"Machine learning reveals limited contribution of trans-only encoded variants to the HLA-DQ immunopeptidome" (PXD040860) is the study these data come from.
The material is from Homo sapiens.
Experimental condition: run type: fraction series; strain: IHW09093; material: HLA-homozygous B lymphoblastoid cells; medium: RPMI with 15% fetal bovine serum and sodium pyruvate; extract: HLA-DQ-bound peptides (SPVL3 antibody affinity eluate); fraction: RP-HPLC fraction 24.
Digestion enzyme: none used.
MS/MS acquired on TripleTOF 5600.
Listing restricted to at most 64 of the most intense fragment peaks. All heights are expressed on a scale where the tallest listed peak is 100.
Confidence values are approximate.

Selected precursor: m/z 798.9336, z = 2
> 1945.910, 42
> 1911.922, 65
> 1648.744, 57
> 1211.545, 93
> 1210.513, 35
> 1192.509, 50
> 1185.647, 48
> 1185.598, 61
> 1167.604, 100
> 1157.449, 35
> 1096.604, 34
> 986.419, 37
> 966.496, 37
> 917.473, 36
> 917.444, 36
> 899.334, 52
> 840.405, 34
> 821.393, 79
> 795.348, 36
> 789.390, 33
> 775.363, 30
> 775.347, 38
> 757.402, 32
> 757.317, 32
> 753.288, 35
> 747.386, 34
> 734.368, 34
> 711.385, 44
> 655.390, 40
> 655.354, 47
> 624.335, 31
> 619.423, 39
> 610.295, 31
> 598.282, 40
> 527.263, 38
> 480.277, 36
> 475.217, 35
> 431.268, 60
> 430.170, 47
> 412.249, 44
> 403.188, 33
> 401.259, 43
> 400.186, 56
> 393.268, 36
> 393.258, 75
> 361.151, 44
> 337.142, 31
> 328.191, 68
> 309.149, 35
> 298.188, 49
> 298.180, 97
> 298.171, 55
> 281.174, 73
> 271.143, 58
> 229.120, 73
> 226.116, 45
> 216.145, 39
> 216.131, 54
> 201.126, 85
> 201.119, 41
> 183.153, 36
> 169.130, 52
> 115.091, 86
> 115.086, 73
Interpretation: DIVMTQSPLSLPVTP-[-0.9840] [90%]
Matched intensity: 19% | Cleavages seen: 6 of 14 | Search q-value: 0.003 | Protein match: Immunoglobulin kappa variable 2D-28 (IGKV2D-28, P01615) | Species: Homo sapiens | Observed mass: 1595.853 Da | Order not fixed by the main ion series: D1-I2, M4-S7, P8-L11, P12-V13
Identified fragments: 115.086 y1, 201.126 a2, 216.131 y2, 229.120 b2, 328.191 b3, 412.249 y4, 775.363 b7, 1167.604 b11-H2O, 1185.598 b11